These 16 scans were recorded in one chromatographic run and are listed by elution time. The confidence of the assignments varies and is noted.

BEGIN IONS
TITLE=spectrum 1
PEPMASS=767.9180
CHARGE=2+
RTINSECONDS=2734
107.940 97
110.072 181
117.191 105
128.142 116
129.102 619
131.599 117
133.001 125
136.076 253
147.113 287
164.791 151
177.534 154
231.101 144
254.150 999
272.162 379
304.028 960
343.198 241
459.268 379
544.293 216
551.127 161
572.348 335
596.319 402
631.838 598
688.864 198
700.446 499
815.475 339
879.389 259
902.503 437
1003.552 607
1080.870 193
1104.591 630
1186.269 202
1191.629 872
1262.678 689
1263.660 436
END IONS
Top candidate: ASIASTTSDKIGQVR as its M+1 isotope
Chance of being right: 99%
Could also be: none found
Modified residues: none; Formula: C63H112N20O24; Intensity explained: 62%; Backbone bonds with an ion: 9 of 14; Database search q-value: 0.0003; Organism: Helicobacter cinaedi
Ion assignments: y4 459.27; y5 +I 572.35; y6 +K 700.45; y7 +D 815.48; y8 +S 902.50; y9 +T 1003.55; y10 +T 1104.59; y11 +S 1191.63; y11²⁺ 596.32; y12 +A 1262.68; y12²⁺ 631.84; b3 +ASI 272.16; b4 +A 343.20; y10-NH3²⁺ 544.29; b3-H2O 254.15

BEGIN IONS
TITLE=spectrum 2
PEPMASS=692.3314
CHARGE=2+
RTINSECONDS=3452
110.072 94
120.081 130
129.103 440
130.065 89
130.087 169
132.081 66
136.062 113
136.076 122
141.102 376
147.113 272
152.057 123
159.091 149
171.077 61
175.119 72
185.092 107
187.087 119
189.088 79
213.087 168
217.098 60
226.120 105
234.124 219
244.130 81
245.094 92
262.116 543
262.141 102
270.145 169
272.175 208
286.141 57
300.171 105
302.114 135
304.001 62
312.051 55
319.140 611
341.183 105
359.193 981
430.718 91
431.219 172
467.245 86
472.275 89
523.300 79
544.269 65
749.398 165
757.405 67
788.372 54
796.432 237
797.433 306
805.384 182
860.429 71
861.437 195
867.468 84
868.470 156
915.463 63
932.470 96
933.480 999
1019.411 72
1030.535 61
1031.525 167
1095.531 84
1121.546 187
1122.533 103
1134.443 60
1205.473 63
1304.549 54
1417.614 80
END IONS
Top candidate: NFGMPSPEGYRK as its M+1 isotope
Chance of being right: 99%
Could also be: none found
Modified residues: none; Formula: C61H91N17O18S; Intensity explained: 41%; Backbone bonds with an ion: 6 of 11; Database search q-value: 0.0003; Organism: Helicobacter cinaedi
Ion assignments: y1 +K 147.11; y4 +GYR 523.30; y6 +PE 749.40; y8 +PS 933.48; y8²⁺ 467.25; y10 +GM 1121.55; b2 +NF 262.12; b3 +G 319.14; y1-H2O 129.10; y1-NH3 130.09; y8-H2O 915.46; b2-NH3 245.09; b3-NH3 302.11; a2 234.12; F immonium 120.08; Y immonium 136.08

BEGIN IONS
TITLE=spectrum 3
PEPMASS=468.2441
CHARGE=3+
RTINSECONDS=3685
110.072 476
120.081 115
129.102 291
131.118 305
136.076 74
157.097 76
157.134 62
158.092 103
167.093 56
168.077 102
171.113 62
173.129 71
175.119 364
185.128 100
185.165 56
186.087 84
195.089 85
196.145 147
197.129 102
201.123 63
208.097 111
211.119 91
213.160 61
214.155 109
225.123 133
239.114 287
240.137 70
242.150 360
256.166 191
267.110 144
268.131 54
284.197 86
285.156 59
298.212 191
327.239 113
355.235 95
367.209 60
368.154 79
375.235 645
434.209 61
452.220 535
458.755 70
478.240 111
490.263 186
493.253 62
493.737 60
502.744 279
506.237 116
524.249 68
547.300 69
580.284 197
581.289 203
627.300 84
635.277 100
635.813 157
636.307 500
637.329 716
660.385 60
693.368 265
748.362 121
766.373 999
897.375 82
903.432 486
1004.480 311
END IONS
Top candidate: IQGVTHEFDSIR as its M+1 isotope
Chance of being right: 99%
Could also be: none found
Modified residues: none; Formula: C61H96N18O20; Intensity explained: 68%; Backbone bonds with an ion: 8 of 11; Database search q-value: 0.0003; Organism: Helicobacter cinaedi
Ion assignments: y1 +R 175.12; y3 +SI 375.24; y4 +D 490.26; y5 +F 637.33; y6 +E 766.37; y7 +H 903.43; y7²⁺ 452.22; y8 +T 1004.48; y8²⁺ 502.74; b2 +IQ 242.15; y1-NH3 158.09; y8-H2O²⁺ 493.74; y11-H2O²⁺ 635.81; y11-NH3²⁺ 636.31; b2-NH3 225.12; b7-NH3 748.36; a2 214.16; int. GV-CO 129.10; int. GV 157.10; int. VT-CO 173.13; int. QG 186.09; int. VT 201.12; int. TH-CO 211.12; int. TH 239.11; int. HE 267.11; int. QGV 285.16; int. THE 368.15; H immonium 110.07; F immonium 120.08

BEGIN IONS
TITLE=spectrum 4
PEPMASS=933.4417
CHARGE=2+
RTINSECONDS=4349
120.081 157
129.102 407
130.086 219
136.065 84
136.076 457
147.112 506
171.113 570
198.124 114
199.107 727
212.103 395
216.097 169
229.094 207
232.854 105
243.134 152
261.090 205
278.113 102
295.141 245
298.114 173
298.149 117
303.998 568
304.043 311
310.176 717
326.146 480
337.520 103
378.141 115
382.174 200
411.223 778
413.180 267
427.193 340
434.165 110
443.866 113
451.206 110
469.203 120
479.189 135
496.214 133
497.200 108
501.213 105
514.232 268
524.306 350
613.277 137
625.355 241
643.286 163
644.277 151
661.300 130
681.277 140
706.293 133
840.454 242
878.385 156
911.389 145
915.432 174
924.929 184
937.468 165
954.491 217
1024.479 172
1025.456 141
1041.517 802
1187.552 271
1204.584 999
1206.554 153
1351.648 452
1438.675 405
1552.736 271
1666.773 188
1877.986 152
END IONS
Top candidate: TPNNSFYSNTNTLTYK as its M+1 isotope
Chance of being right: 99%
Could also be: none found
Modified residues: none; Formula: C82H121N21O29; Intensity explained: 73%; Backbone bonds with an ion: 13 of 15; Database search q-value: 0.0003
Ion assignments: y1 +K 147.11; y2 +Y 310.18; y3 +T 411.22; y4 +L 524.31; y5 +T 625.36; y7 +TN 840.45; y8 +N 954.49; y9 +S 1041.52; y10 +Y 1204.58; y11 +F 1351.65; y12 +S 1438.68; y13 +N 1552.74; y14 +N 1666.77; b2 +TP 199.11; b4 +NN 427.19; b5 +S 514.23; b6 +F 661.30; b8 +YS 911.39; y1-H2O 129.10; y1-NH3 130.09; y8-NH3 937.47; y9-NH3 1024.48; y10-NH3 1187.55; b3-H2O 295.14; b5-H2O 496.21; b5-NH3 497.20; b6-H2O 643.29; a2 171.11; int. PN 212.10; int. NT 216.10; int. NN 229.09; int. PNN 326.15; int. PNNS 413.18; F immonium 120.08; Y immonium 136.08

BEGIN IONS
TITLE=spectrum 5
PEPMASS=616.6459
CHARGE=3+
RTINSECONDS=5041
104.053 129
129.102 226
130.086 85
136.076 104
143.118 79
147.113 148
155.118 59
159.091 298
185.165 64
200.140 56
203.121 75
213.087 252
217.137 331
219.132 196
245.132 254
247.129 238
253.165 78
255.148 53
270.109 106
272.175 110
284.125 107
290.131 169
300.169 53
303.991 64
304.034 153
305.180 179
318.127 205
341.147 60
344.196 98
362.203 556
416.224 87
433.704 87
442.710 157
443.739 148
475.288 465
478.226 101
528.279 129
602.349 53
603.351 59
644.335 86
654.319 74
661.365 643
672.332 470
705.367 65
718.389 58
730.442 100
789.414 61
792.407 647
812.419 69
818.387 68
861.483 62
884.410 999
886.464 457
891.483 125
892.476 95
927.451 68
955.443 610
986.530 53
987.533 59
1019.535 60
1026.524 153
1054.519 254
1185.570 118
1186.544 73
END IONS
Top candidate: IREESGPDAVMWIGSAK as its M+2 isotope
Chance of being right: 99%
Could also be: none found
Modified residues: none; Formula: C80H128N22O26S; Intensity explained: 71%; Backbone bonds with an ion: 10 of 16; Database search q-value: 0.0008; Organism: Helicobacter cinaedi
Ion assignments: y1 +K 147.11; y3 +SA 305.18; y4 +G 362.20; y5 +I 475.29; y6 +W 661.37; y7 +M 792.41; y8 +V 891.48; b4 528.28; b6 +SG 672.33; b8 +PD 884.41; b8²⁺ 442.71; b9 +A 955.44; b9²⁺ 478.23; b10 +V 1054.52; b11 +M 1185.57; y1-H2O 129.10; y1-NH3 130.09; y2-H2O 200.14; y4-H2O 344.20; y6-NH3 644.34; b2-NH3 253.17; b6-H2O 654.32; b8-H2O²⁺ 433.70; a9 927.45; a10 1026.52; int. PD 213.09; int. GPD 270.11; int. WI-CO 272.18; int. PDA 284.13; int. MW-CO 290.13; int. WI 300.17; int. MW 318.13; int. GPDA 341.15; M immonium 104.05; W immonium 159.09

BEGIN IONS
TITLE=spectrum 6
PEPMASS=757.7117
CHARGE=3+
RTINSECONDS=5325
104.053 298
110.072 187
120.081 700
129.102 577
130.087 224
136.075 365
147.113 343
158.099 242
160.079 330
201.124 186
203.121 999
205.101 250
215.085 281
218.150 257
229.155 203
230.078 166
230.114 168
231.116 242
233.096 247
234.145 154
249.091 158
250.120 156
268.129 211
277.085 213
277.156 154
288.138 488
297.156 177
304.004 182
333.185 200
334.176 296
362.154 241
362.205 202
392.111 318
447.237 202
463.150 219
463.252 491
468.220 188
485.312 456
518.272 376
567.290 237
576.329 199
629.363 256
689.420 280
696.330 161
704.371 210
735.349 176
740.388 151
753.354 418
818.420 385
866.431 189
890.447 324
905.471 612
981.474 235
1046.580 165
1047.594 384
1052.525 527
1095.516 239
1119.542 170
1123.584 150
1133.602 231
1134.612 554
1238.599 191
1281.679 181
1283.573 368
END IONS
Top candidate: HTSAAVEGLEGVTQSELEVDAK as its M+1 isotope
Chance of being right: 90%
Could also be: none found
Modified residues: none; Formula: C95H156N26O38; Intensity explained: 20%; Backbone bonds with an ion: 9 of 21; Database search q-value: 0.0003
Ion assignments: y1 +K 147.11; y2 +A 218.15; y8 890.45; y10 +TQ 1119.54; b5 468.22; b6 +V 567.29; b7 +E 696.33; b8 +G 753.35; b9 +L 866.43; y1-H2O 129.10; y1-NH3 130.09; y2-NH3 201.12; b8-H2O 735.35; H immonium 110.07

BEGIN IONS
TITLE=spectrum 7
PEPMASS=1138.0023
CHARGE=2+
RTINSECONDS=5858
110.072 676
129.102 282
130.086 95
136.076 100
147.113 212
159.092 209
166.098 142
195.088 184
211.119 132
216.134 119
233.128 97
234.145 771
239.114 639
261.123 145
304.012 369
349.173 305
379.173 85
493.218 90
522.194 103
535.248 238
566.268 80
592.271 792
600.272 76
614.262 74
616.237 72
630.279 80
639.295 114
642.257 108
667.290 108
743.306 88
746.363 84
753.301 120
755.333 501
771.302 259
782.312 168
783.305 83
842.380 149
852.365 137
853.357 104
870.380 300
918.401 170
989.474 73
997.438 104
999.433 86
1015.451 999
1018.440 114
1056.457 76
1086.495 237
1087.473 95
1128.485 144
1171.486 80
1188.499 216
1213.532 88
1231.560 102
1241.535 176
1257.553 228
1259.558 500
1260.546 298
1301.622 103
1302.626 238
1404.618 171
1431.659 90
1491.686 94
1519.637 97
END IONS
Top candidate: HTGTGGMEVFGNAPYYGWDSK as its M+1 isotope
Chance of being right: 99%
Could also be: none found
Modified residues: none; Formula: C102H140N26O32S; Intensity explained: 80%; Backbone bonds with an ion: 14 of 20; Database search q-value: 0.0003
Ion assignments: y1 +K 147.11; y2 +S 234.15; y3 +D 349.17; y4 +W 535.25; y5 +G 592.27; y6 +Y 755.33; y7 +Y 918.40; y8 +P 1015.45; y9 +A 1086.50; y11 +GN 1257.55; y12 +F 1404.62; y19²⁺ 1018.44; b2 +HT 239.11; b7 642.26; b8 +E 771.30; b9 +V 870.38; b12 +FGN 1188.50; b13 +A 1259.56; b13²⁺ 630.28; b15 +PY 1519.64; y1-H2O 129.10; y1-NH3 130.09; y2-H2O 216.13; y8-H2O 997.44; b4-H2O 379.17; b6-H2O 493.22; b8-H2O 753.30; b9-H2O 852.37; b10-H2O 999.43; b11-H2O 1056.46; b12-NH3 1171.49; b13-H2O 1241.54; a2 211.12; a9 842.38; precursor-H2O²⁺ 1128.49; int. PY-CO 233.13; int. PY 261.12; int. YGWD 522.19; int. PYYGW 667.29; int. PYYGWD 782.31; H immonium 110.07; Y immonium 136.08; W immonium 159.09

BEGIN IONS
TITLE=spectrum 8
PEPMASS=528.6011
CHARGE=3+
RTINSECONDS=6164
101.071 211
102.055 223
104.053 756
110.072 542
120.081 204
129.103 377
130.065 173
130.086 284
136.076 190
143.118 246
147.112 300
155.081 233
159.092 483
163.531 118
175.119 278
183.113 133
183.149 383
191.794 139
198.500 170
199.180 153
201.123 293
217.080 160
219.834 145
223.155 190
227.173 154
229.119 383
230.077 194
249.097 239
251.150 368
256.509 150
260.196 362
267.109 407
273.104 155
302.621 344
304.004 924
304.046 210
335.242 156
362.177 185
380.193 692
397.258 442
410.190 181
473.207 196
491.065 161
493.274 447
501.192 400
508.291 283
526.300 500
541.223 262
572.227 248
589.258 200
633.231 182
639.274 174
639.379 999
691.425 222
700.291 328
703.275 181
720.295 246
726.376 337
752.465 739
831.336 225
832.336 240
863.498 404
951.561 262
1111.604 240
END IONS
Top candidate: MPGWC[Carbamidomethyl]AQLLEHIK as its M+1 isotope
Chance of being right: 99%
Could also be: none found
Modified residues: carbamidomethylation on C5; Formula: C71H111N19O18S2; Intensity explained: 54%; Backbone bonds with an ion: 10 of 12; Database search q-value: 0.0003; Organism: Helicobacter cinaedi
Ion assignments: y1 +K 147.11; y2 +I 260.20; y3 +H 397.26; y4 +E 526.30; y5 +L 639.38; y6 +L 752.47; y8 +AQ 951.56; y9 +C[Carbamidomethyl] 1111.60; y12²⁺ +PGW 726.38; b6 703.28; b7 +Q 831.34; y1-H2O 129.10; y1-NH3 130.09; y4-H2O 508.29; y7-NH3 863.50; int. LEH 380.19; int. LLEH 493.27; int. PGWC[Carbamidomethyl] 501.19; int. PGWC[Carbamidomethyl]A 572.23; int. PGWC[Carbamidomethyl]AQ 700.29; Q immonium 101.07; E immonium 102.06; M immonium 104.05; H immonium 110.07; W immonium 159.09; b7 13C 832.34

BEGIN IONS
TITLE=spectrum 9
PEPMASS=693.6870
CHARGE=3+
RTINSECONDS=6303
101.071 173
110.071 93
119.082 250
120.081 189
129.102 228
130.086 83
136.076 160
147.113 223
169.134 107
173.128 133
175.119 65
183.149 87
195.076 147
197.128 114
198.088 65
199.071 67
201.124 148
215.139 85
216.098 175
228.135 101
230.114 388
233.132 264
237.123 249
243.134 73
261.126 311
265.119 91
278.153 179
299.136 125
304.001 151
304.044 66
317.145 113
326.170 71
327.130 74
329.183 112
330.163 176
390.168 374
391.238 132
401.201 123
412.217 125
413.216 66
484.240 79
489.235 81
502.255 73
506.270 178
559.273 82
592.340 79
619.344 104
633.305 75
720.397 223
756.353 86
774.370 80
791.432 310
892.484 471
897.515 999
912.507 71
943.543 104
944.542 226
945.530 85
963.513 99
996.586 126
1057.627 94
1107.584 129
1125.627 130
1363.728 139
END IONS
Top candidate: TQSLESQLNNATATIDIMK as its M+1 isotope
Chance of being right: 98%
Could also be: none found
Modified residues: none; Formula: C86H148N24O33S; Intensity explained: 41%; Backbone bonds with an ion: 13 of 18; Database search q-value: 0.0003; Organism: Helicobacter cinaedi
Ion assignments: y1 +K 147.11; y2 +M 278.15; y3 +I 391.24; y4 +D 506.27; y5 +I 619.34; y6 +T 720.40; y7 +A 791.43; y8 +T 892.48; y9 +A 963.51; b2 +TQ 230.11; b3 +S 317.15; b5 +LE 559.27; b7 +SQ 774.37; y1-H2O 129.10; y1-NH3 130.09; y2-NH3 261.13; y4-NH3 489.24; b3-H2O 299.14; b4-H2O 412.22; b7-H2O 756.35; int. QSL 329.18; int. ATID 401.20; int. LNNA 413.22; Q immonium 101.07

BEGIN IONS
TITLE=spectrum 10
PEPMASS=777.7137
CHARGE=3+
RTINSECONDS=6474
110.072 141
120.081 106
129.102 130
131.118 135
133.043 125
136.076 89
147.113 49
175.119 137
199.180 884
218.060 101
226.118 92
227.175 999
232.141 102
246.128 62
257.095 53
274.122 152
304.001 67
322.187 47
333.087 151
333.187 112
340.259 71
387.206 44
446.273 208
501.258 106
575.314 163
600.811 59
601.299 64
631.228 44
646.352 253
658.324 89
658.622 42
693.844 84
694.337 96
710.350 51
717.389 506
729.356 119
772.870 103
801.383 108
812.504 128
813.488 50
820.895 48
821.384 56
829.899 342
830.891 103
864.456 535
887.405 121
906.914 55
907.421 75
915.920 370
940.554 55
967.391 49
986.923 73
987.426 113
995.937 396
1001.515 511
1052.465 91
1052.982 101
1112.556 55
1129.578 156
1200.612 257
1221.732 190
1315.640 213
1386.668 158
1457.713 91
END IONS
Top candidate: ILIC[Carbamidomethyl]GN[Deamidated]GGSAADAQHFAAELTGR as its M+1 isotope
Chance of being right: 90%
Could also be: none found
Modified residues: carbamidomethylation on C4 and deamidation on N6; Formula: C98H156N30O34S; Intensity explained: 83%; Backbone bonds with an ion: 21 of 22; Organism: Helicobacter cinaedi
Ion assignments: y1 +R 175.12; y2 +G 232.14; y3 +T 333.19; y4 +L 446.27; y5 +E 575.31; y6 +A 646.35; y7 +A 717.39; y8 +F 864.46; y9 +H 1001.52; y9²⁺ 501.26; y10 +Q 1129.58; y11 +A 1200.61; y11²⁺ 600.81; y12 +D 1315.64; y12²⁺ 658.32; y13 +A 1386.67; y13²⁺ 693.84; y14 +A 1457.71; y15²⁺ +S 772.87; y16²⁺ +G 801.38; y17²⁺ +G 829.90; y18²⁺ +N[Deamidated] 887.41; y19²⁺ +G 915.92; y20²⁺ +C[Carbamidomethyl] 995.94; b2 +IL 227.18; b3 +I 340.26; b7 729.36; y10-NH3 1112.56; y17-H2O²⁺ 820.90; y17-NH3²⁺ 821.38; y19-H2O²⁺ 906.91; y20-H2O²⁺ 986.92; y20-NH3²⁺ 987.43; a2 199.18; int. C[Carbamidomethyl]G 218.06; int. IC[Carbamidomethyl]-CO 246.13; int. IC[Carbamidomethyl] 274.12; int. C[Carbamidomethyl]GN[Deamidated] 333.09; int. LIC[Carbamidomethyl] 387.21; H immonium 110.07; F immonium 120.08; C(cam) immonium 133.04; y19-H2O²⁺ 13C 907.42

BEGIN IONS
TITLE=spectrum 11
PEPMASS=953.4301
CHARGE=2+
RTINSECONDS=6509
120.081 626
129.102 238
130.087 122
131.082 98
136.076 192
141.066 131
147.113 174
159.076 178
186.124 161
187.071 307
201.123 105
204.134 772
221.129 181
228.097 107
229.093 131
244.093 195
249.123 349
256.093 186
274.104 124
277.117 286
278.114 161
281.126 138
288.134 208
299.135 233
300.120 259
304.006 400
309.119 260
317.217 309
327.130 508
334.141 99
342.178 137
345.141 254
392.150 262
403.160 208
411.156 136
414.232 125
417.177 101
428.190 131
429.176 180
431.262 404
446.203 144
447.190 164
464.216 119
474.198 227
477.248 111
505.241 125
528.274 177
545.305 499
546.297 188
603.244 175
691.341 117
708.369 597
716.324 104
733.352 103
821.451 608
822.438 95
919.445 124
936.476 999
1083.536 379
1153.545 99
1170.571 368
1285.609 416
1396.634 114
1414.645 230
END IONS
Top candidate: ADGTFEDSFN[Deamidated]LYNNIGK
Chance of being right: 95%
Could also be: none found
Modified residues: deamidation on N10; Formula: C84H120N20O31; Intensity explained: 74%; Backbone bonds with an ion: 15 of 16; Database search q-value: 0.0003; Organism: Helicobacter cinaedi
Ion assignments: y1 +K 147.11; y2 +G 204.13; y3 +I 317.22; y4 +N 431.26; y5 +N 545.31; y6 +Y 708.37; y7 +L 821.45; y8 +N[Deamidated] 936.48; y9 +F 1083.54; y10 +S 1170.57; y11 +D 1285.61; y12 +E 1414.65; b2 +AD 187.07; b3 +G 244.09; b4 +T 345.14; y1-H2O 129.10; y1-NH3 130.09; y2-H2O 186.12; y4-NH3 414.23; y5-NH3 528.27; y6-NH3 691.34; y8-NH3 919.45; y10-NH3 1153.55; y12-H2O 1396.63; b4-H2O 327.13; b5-H2O 474.20; b6-H2O 603.24; a2 159.08; int. TF-CO 221.13; int. NN 229.09; int. TF 249.12; int. DGT-H2O 256.09; int. DGT 274.10; int. FE 277.12; int. YN 278.11; int. NNI 342.18; int. LYNN 505.24; F immonium 120.08; Y immonium 136.08

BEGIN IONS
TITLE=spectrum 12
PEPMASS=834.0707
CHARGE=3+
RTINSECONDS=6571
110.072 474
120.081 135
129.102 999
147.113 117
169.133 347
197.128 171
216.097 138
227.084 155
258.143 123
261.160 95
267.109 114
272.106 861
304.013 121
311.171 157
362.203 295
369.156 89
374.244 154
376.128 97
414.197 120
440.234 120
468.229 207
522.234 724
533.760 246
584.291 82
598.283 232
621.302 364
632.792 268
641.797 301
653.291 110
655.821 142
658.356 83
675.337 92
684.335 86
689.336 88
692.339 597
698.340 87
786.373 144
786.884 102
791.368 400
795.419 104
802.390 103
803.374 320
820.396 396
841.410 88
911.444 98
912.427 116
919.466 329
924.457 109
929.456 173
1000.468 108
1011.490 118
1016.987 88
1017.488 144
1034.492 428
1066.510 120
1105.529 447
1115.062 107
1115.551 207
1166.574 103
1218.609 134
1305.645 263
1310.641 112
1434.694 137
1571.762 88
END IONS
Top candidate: C[Pyro-carbamidomethyl]KPVNTFVHESLADVQAVC[Carbamidomethyl]SQK
Chance of being right: 75%
Could also be: none found
Ion assignments: y1 +K 147.11; y3 +SQ 362.20; y4 +C[Carbamidomethyl] 522.23; y5 +V 621.30; y6 +A 692.34; y7 +Q 820.40; y8 +V 919.47; y9 +D 1034.49; y10 +A 1105.53; y11 +L 1218.61; y12 +S 1305.65; y13 +E 1434.69; y14 +H 1571.76; y14²⁺ 786.37; y18²⁺ 1016.99; y20²⁺ +PV 1115.06; b2 +C[Pyro-carbamidomethyl]K 272.11; b3 +P 369.16; b4 +V 468.23; b8 929.46; b9 +H 1066.51; b9²⁺ 533.76; b10²⁺ +E 598.28; b11²⁺ +S 641.80; b12²⁺ +L 698.34; b14²⁺ +AD 791.37; y1-H2O 129.10; y2-NH3 258.14; y7-H2O 802.39; y7-NH3 803.37; b8-H2O 911.44; b8-NH3 912.43; b11-H2O²⁺ 632.79; b12-H2O²⁺ 689.34; a4 440.23; int. PV-CO 169.13; int. PV 197.13; int. NT 216.10; int. HE 267.11; int. PVN 311.17; int. C[Carbamidomethyl]SQ 376.13; int. ADVQ 414.20; int. PVNTFV 658.36; H immonium 110.07; F immonium 120.08; y18²⁺ 13C 1017.49

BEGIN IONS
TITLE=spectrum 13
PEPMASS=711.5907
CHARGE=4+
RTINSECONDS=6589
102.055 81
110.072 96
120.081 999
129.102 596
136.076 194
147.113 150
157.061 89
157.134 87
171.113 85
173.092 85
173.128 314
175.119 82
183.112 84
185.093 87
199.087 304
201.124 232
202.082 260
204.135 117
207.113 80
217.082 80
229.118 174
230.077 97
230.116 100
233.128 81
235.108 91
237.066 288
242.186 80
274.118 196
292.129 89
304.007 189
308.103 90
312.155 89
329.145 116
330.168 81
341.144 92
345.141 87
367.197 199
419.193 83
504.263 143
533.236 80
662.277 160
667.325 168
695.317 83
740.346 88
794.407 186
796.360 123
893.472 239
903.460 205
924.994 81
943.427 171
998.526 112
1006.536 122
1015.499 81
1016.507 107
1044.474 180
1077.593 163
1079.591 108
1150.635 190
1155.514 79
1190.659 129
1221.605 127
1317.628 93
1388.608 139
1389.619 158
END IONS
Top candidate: KLPYGTNEFGSFLSEQTFEYHYGK as its M+1 isotope
Chance of being right: 90%
Could also be: none found
Modified residues: none; Formula: C133H184N30O40; Intensity explained: 48%; Backbone bonds with an ion: 11 of 23; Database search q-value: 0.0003; Organism: Helicobacter cinaedi
Ion assignments: y1 +K 147.11; y2 +G 204.14; y3 +Y 367.20; y4 +H 504.26; y5 +Y 667.33; y6 +E 796.36; y7 +F 943.43; y8 +T 1044.47; y11 +SEQ 1388.61; b2 +KL 242.19; b8 903.46; y1-H2O 129.10; y9-NH3 1155.51; int. FGS-H2O 274.12; int. FGS 292.13; int. LSE-H2O 312.16; int. LSE 330.17; int. TNE 345.14; int. PYGT 419.19; int. PYGTN 533.24; int. PYGTNE 662.28; E immonium 102.06; H immonium 110.07; F immonium 120.08; Y immonium 136.08; y11 13C 1389.62

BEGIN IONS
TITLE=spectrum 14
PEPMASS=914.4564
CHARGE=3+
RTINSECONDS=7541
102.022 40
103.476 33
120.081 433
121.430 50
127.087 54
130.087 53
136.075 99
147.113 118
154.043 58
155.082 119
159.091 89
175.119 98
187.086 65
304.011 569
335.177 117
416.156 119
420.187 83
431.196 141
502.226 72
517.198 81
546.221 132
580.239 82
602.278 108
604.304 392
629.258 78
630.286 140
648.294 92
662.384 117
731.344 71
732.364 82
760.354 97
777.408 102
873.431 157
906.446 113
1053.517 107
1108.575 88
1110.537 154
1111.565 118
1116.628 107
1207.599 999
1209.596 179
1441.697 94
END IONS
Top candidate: GENFN[Deamidated]LVIGSNQFIPGFEDTLIGMK
Chance of being right: 30%
Could also be: GENFNLVIGSN[Deamidated]QFIPGFEDTLIGMK (prob. 30%); GEN[Deamidated]FNLVIGSNQFIPGFEDTLIGMK (prob. 20%); GENFNLVIGSNQ[Deamidated]FIPGFEDTLIGMK (prob. 5%)
Organism: Helicobacter cinaedi
Ion assignments (best match): y1 +K 147.11; y3 +GM 335.18; y6 +TLI 662.38; y7 +D 777.41; y8 +E 906.45; y9 +F 1053.52; y10 +G 1110.54; y11 +P 1207.60; y11²⁺ 604.30; y1-NH3 130.09; int. PG-CO 127.09; int. PG 155.08; F immonium 120.08

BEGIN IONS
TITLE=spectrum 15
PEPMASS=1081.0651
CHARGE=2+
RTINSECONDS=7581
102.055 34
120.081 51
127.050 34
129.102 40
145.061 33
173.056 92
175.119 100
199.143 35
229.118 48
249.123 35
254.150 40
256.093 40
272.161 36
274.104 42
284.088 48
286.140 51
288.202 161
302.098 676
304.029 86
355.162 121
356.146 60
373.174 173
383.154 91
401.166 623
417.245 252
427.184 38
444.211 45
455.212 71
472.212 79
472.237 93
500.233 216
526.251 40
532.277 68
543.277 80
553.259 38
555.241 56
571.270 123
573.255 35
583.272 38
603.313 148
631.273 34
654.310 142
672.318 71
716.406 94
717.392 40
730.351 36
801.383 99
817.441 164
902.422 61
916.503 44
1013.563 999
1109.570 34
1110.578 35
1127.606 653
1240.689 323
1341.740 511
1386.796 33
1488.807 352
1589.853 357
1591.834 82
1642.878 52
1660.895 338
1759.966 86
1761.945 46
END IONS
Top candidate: N[Deamidated]GEVVATFTLNPVTLADEIR as its M+1 isotope
Chance of being right: 90%
Could also be: none found
Modified residues: deamidation on N1; Formula: C95H154N24O33; Intensity explained: 87%; Backbone bonds with an ion: 17 of 19; Organism: Helicobacter cinaedi
Ion assignments: y1 +R 175.12; y2 +I 288.20; y3 +E 417.25; y4 +D 532.28; y5 +A 603.31; y7 +TL 817.44; y8 +V 916.50; y9 +P 1013.56; y10 +N 1127.61; y11 +L 1240.69; y12 +T 1341.74; y13 +F 1488.81; y14 +T 1589.85; y15 +A 1660.90; y16 +V 1759.97; b2 +N[Deamidated]G 173.06; b3 +E 302.10; b4 +V 401.17; b5 +V 500.23; b6 +A 571.27; b7 +T 672.32; y10-NH3 1110.58; y15-H2O 1642.88; b3-H2O 284.09; b4-H2O 383.15; b6-H2O 553.26; b7-H2O 654.31; b8-H2O 801.38; b9-H2O 902.42; a2 145.06; a3 274.10; a4 373.17; a5 472.24; a6 543.28; int. VV 199.14; int. EV 229.12; int. TF 249.12; int. VAT-H2O 254.15; int. VAT 272.16; int. GEV 286.14; E immonium 102.06; F immonium 120.08

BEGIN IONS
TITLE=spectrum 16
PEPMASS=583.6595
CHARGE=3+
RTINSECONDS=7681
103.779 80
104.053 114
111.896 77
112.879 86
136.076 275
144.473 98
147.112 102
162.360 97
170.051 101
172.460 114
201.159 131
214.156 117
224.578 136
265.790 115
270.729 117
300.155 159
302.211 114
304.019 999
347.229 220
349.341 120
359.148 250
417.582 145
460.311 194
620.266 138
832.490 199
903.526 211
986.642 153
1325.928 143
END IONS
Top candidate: AGAIN[Deamidated]AAYLAMQILSLK
Chance of being right: 85%
Could also be: none found
Modified residues: deamidation on N5; Formula: C79H133N19O23S; Intensity explained: 31%; Backbone bonds with an ion: 5 of 16; Organism: Helicobacter cinaedi
Ion assignments: y1 +K 147.11; y3 +SL 347.23; y4 +L 460.31; y7 +MQI 832.49; y8 +A 903.53; int. AIN[Deamidated] 300.16; M immonium 104.05; Y immonium 136.08

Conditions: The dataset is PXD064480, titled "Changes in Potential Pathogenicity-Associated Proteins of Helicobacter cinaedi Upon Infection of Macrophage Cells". Species sampled: Helicobacter cinaedi CCUG 18818 = ATCC BAA-847. Recorded for this sample: strain: ATCC BAA-847. The protease used was trypsin. Acquisition instrument: Q Exactive HF.